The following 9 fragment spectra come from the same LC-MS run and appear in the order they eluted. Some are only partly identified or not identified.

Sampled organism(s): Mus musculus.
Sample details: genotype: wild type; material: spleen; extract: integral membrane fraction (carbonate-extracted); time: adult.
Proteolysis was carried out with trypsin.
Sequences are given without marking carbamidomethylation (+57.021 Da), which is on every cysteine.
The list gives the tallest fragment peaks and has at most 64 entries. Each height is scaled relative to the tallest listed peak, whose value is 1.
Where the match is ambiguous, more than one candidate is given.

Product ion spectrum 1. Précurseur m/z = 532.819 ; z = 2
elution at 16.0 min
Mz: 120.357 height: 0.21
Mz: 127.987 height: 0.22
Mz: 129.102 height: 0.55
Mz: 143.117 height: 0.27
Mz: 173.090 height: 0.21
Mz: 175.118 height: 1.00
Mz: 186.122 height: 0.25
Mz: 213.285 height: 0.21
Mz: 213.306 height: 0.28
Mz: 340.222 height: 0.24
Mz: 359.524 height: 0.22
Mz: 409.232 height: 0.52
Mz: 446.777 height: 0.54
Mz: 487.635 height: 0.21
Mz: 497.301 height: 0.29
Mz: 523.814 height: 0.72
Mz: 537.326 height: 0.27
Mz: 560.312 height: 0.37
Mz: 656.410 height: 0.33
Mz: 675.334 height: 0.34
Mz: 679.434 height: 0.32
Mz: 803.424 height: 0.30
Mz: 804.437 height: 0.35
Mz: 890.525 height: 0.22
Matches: no peptide assigned

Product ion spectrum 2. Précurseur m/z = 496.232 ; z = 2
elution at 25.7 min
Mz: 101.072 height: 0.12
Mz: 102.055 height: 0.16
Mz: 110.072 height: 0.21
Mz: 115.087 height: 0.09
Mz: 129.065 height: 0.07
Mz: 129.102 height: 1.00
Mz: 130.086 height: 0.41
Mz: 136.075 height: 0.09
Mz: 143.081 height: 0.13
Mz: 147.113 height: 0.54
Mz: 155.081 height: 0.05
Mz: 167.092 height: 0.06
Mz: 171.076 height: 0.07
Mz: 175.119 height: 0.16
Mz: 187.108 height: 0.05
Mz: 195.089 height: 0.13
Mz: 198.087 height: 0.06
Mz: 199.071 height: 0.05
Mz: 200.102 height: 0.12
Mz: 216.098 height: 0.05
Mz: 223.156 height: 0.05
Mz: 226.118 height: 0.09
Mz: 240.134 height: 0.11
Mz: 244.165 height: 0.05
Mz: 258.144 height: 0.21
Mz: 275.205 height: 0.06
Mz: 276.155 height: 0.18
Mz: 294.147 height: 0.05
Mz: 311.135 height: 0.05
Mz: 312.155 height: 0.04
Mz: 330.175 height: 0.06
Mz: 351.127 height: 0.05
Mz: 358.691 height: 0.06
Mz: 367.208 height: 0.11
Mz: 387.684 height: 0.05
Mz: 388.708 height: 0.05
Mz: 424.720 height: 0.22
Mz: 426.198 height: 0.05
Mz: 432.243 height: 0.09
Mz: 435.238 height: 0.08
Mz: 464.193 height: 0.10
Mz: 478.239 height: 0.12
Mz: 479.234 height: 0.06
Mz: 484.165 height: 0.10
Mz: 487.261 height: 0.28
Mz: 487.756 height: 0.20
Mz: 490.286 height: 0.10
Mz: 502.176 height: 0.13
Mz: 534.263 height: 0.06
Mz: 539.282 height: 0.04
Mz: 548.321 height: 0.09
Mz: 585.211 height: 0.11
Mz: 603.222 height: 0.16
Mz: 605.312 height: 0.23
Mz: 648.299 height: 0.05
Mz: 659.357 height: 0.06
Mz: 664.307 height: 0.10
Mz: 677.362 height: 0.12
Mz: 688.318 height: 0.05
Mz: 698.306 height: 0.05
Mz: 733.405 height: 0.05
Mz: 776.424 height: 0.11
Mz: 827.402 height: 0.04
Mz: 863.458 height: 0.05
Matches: {"KEEEEAEK": "unlikely"}
Labelled peaks:
Imm-E 102.06
y1-18 129.10
y1-17 130.09
y1 147.11
b2-18 240.13
b2 258.14
y2 276.16
b6-18 698.31

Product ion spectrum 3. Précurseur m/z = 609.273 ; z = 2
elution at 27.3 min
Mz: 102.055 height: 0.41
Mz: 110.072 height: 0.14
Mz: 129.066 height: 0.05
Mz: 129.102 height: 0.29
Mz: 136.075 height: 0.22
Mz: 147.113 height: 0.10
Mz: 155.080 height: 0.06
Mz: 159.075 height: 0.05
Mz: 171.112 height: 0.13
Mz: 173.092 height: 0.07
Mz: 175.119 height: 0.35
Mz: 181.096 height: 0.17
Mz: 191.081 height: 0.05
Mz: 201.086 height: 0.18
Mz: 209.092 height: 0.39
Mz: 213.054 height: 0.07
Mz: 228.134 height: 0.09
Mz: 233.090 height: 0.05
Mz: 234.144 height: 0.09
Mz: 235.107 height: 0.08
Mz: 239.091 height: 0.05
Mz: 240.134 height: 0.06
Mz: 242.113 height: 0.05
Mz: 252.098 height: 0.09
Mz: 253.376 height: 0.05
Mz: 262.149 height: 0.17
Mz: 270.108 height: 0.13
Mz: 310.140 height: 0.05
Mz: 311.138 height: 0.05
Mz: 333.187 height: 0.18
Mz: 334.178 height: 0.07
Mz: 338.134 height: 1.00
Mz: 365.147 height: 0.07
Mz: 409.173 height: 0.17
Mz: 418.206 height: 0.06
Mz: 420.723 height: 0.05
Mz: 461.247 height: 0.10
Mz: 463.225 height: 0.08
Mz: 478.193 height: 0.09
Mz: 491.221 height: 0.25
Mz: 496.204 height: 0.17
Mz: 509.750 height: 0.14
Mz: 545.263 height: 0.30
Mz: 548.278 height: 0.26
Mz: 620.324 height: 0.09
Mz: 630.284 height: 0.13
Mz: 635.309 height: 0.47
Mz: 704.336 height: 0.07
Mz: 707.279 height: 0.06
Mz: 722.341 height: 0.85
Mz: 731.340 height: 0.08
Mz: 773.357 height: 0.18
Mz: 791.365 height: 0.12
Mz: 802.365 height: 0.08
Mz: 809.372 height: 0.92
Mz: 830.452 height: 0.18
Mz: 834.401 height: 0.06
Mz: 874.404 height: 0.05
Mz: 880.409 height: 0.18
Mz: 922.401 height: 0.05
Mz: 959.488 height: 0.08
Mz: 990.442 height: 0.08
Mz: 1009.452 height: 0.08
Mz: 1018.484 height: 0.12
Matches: {"[Gln->pyro-Glu]-QPEASSSSQASR": "confident"}
Labelled peaks:
Imm-E 102.06
int. AS 159.08
int. EA-28 173.09
y1 175.12
a2 181.10
b2-18 191.08
int. EA 201.09
b2 209.09
y2 262.15
a3 310.14
y3 333.19
b3 338.13
b4 409.17
y4 461.25
b5-18 478.19
b5 496.20
y5 548.28
y6 635.31
y7-18 704.34
y7 722.34
y8-18 791.37
y8 809.37
y9 880.41
y10 1009.45

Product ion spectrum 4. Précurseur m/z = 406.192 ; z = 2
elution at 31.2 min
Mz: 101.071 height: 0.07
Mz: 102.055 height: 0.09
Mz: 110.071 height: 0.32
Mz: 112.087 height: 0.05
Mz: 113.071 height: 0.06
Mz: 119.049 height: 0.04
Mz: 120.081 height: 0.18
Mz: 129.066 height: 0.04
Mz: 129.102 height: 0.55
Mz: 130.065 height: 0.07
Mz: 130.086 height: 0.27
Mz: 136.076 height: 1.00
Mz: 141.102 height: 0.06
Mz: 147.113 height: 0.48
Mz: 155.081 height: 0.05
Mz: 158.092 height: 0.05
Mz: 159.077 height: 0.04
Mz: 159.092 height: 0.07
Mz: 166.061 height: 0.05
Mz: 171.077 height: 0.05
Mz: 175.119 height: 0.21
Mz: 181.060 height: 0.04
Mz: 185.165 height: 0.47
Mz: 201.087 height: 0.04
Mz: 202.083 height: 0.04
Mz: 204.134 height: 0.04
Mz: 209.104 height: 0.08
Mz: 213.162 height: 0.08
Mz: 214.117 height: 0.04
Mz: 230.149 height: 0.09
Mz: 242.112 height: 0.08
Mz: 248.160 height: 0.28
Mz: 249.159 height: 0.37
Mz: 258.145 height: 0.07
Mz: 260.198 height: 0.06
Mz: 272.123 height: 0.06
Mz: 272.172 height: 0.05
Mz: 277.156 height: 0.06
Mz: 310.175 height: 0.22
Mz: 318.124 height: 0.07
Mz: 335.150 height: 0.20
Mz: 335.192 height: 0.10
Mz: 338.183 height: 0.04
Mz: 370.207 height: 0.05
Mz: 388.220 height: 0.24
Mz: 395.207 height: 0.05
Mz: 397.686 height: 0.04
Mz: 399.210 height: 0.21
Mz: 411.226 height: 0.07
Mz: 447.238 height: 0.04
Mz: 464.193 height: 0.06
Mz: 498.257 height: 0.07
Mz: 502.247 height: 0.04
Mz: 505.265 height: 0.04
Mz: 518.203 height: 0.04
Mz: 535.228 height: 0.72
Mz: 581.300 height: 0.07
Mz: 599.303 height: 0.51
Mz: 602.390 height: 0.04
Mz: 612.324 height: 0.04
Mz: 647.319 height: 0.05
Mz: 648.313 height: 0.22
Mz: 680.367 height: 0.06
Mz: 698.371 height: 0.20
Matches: unassigned

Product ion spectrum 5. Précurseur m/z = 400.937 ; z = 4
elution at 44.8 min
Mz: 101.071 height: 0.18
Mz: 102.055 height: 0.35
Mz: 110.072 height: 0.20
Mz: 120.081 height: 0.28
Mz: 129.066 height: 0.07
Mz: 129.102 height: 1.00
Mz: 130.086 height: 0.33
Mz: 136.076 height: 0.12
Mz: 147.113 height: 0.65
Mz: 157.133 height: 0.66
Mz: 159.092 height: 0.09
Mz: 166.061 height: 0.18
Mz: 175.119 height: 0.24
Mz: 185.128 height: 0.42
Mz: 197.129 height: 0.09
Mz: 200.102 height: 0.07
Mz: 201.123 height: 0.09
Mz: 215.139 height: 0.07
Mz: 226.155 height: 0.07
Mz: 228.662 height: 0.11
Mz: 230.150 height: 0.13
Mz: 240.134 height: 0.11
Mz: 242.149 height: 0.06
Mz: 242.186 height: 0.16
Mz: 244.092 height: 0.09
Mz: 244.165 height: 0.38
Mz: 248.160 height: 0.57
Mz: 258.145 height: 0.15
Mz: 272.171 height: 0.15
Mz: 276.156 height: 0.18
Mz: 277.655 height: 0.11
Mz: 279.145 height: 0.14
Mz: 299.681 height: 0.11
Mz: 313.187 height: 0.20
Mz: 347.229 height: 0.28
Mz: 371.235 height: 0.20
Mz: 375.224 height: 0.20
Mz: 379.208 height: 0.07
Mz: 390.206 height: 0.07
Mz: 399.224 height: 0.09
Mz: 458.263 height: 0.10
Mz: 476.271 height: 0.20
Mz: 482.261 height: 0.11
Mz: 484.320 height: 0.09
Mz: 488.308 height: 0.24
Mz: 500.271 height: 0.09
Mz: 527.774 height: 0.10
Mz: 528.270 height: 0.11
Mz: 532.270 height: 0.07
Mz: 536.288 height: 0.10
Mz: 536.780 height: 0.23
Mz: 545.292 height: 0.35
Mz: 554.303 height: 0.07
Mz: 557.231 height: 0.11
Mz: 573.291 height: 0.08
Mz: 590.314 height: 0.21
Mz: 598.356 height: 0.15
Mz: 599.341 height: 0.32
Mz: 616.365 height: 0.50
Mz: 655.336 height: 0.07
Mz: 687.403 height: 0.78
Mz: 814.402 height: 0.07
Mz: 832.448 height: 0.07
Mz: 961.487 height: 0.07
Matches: no reliable match

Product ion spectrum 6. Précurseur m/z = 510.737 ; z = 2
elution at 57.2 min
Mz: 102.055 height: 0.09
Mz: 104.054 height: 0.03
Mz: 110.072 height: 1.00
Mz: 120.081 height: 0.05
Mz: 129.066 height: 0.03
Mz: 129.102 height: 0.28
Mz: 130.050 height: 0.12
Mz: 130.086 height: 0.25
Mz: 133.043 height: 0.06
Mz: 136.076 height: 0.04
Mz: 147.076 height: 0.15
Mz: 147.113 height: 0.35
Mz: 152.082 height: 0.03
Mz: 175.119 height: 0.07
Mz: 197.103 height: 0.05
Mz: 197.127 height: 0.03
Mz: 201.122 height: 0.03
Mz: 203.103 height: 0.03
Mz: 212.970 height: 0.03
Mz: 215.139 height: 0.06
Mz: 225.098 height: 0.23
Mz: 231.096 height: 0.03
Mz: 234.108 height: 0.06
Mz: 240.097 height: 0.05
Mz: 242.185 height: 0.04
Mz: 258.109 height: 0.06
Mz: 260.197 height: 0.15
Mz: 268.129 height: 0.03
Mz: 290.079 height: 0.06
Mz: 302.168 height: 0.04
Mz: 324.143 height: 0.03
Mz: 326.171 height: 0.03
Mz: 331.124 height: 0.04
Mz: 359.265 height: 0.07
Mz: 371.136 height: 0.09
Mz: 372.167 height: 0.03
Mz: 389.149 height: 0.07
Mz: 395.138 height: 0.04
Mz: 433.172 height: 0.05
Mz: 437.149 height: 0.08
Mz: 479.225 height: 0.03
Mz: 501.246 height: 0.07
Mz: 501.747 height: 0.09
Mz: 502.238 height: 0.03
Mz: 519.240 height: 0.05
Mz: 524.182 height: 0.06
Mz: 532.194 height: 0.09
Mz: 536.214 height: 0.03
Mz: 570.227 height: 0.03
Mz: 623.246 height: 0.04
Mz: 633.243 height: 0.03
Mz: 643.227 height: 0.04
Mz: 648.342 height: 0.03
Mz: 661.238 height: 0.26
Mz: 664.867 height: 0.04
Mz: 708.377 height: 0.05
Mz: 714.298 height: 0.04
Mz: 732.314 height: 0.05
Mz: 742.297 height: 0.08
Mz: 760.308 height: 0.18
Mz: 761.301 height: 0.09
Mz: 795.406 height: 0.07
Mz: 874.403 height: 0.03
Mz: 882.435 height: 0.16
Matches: {"EQMLPSTSQ": "probable"}
Labelled peaks:
a1 102.06
Imm-M 104.05
y1-18 129.07
y1-17 130.05
y1 147.08
y2 234.11
b2-18 240.10
b2 258.11
b3-18 371.14
b3 389.15
b4 502.24
y5 519.24
b8 874.40

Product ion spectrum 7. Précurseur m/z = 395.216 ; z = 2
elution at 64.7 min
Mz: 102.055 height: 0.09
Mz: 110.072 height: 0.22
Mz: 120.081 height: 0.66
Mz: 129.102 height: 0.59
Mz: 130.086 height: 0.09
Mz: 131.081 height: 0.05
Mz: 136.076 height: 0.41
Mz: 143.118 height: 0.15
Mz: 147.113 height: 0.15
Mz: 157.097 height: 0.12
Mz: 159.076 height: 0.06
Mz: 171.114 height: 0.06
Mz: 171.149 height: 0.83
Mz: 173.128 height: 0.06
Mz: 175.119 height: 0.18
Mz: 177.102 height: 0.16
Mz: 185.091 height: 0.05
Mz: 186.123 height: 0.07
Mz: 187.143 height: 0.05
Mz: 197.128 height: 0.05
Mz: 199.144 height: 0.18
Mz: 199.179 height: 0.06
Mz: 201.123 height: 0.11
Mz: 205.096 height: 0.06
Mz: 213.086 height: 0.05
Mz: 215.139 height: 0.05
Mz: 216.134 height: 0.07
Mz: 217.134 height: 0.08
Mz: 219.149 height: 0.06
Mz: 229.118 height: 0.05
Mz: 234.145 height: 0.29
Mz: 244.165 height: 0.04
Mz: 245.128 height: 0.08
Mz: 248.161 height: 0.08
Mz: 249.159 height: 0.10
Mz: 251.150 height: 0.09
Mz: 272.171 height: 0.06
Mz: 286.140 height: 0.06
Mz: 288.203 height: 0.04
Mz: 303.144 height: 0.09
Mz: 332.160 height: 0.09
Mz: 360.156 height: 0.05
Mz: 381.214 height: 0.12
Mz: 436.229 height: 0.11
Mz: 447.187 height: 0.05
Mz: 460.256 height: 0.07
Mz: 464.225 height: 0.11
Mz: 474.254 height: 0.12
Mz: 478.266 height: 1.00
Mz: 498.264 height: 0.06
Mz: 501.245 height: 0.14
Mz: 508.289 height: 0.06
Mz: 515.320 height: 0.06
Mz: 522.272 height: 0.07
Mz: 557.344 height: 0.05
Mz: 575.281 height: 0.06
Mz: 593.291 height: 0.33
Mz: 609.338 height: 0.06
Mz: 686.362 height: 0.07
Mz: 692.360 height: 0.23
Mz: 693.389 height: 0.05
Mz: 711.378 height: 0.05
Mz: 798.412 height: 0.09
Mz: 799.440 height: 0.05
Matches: unidentified

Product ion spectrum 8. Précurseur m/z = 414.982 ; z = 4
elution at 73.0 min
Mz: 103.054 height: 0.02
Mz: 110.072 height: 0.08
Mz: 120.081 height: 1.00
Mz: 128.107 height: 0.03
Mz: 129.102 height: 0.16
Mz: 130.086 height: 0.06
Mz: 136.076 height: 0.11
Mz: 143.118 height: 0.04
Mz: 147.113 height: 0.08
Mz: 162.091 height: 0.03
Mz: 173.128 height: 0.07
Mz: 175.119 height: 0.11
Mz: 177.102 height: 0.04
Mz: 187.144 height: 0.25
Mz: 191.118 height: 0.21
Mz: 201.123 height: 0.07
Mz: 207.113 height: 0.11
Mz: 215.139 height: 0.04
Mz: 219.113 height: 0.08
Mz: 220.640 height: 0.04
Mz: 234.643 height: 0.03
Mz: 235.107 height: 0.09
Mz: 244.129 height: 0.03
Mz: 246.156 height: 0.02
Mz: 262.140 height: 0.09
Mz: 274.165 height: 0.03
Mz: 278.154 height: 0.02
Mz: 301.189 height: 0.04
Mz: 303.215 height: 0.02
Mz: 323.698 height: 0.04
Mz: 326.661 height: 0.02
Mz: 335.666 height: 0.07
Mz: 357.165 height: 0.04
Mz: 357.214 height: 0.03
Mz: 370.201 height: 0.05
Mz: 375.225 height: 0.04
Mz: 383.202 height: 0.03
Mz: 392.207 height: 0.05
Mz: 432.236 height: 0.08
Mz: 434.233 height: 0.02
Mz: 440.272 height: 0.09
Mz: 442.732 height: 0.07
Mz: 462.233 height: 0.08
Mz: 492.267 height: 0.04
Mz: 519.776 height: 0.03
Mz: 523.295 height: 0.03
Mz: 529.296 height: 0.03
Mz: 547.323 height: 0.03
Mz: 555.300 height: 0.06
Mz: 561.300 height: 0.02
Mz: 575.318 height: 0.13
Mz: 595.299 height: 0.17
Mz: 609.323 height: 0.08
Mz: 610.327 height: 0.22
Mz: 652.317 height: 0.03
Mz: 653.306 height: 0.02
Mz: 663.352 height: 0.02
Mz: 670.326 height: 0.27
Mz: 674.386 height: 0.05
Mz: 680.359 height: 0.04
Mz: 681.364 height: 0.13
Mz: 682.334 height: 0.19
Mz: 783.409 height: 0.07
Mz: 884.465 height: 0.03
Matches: no peptide assigned

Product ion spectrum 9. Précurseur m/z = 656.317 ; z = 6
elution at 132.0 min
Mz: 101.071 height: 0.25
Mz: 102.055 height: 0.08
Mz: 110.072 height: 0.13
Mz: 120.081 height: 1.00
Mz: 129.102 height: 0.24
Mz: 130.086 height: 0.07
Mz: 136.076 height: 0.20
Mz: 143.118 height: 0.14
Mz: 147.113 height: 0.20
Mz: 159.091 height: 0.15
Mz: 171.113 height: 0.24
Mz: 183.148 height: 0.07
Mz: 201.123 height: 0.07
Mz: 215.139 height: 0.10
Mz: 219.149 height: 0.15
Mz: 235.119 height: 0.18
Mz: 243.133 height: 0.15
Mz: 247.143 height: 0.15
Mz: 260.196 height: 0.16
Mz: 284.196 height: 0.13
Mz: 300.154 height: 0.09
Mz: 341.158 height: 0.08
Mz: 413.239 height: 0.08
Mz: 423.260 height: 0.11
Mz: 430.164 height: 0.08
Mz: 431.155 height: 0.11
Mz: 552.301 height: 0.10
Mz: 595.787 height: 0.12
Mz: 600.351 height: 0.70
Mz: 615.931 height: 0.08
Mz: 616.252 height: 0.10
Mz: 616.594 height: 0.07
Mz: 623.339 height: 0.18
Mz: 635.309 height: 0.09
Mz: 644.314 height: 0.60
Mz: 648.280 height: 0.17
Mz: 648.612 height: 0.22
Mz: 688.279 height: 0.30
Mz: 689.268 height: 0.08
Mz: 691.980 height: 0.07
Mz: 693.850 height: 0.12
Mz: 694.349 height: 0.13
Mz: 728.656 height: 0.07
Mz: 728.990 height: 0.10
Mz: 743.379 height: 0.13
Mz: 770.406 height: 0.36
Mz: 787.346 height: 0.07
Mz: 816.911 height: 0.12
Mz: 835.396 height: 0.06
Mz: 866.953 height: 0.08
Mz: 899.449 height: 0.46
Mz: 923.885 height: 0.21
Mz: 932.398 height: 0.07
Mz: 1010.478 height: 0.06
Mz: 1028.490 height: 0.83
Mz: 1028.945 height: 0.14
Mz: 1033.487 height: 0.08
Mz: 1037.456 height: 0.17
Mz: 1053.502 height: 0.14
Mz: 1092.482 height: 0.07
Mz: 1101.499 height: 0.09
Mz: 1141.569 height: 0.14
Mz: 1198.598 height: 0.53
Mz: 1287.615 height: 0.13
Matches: {"QGFDIKYEADEWDHEPLQVFVVPHSHNDPGWLK": "probable"}
Labelled peaks:
a1 101.07
Imm-E 102.06
Imm-H 110.07
Imm-F 120.08
y1-18 129.10
y1-17 130.09
Imm-Y 136.08
y1 147.11
Imm-W 159.09
int. VF-28 219.15
int. PH 235.12
int. VF 247.14
y2 260.20
int. PGW 341.16
b4-18 430.16
b4-17 431.16
y10^2+ 595.79
y5 600.35
y11-18^2+ 635.31
y11^2+ 644.31
int. PHSHND 688.28
b17^3+ 691.98
y12^2+ 693.85
y12^2+ iso1 694.35
y13^2+ 743.38
y14^2+ 816.91
b7-17 835.40
b15-17^2+ 923.89
b15^2+ 932.40
b17-17^2+ 1028.95
b17^2+ 1037.46
y9 1053.50
b18-18^2+ 1092.48
b18^2+ 1101.50
y11 1287.62